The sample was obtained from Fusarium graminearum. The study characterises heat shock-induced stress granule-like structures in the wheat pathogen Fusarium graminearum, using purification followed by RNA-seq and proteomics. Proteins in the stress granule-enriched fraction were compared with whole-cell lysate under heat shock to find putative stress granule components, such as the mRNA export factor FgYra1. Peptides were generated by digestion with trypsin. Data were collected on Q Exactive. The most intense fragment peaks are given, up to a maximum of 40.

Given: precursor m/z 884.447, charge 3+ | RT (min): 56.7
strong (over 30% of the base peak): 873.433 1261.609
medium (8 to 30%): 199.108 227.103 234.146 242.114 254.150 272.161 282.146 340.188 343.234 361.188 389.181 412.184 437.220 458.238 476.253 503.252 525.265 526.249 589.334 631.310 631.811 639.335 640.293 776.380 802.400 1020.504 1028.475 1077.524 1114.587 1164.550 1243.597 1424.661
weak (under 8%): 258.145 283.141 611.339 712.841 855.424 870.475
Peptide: ISAVFAPTTPEIYPSGFPGQEIDSK [good]
Share of listed intensity explained: 85%
Cleavages seen: 11 of 24
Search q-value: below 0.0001
Residues whose order the peaks leave open: I1-A3, V4-A6, P7-E11, G19-D23, S24-K25
Ions assigned: y2 234.15, y7 776.38, y8 873.43, y8²⁺ 437.22, y9 1020.50, y10 1077.52, y11 1164.55, y12 1261.61, y12²⁺ 631.31, y13 1424.66, y13²⁺ 712.84, b3 272.16, b6 589.33, b11 1114.59, y8-H2O 855.42, y12-H2O 1243.60, b3-H2O 254.15, b9-H2O 870.48, PT internal 199.11, PE internal 227.10, PSG internal 242.11, SAV internal 258.15, PGQ internal 283.14, PEI internal 340.19, PSGF internal 389.18, PGQE internal 412.18, PEIY internal 503.25, PGQEI internal 525.27, PTTPE internal 526.25, PTTPEI internal 639.34, PGQEID internal 640.29, y12²⁺ M+1 631.81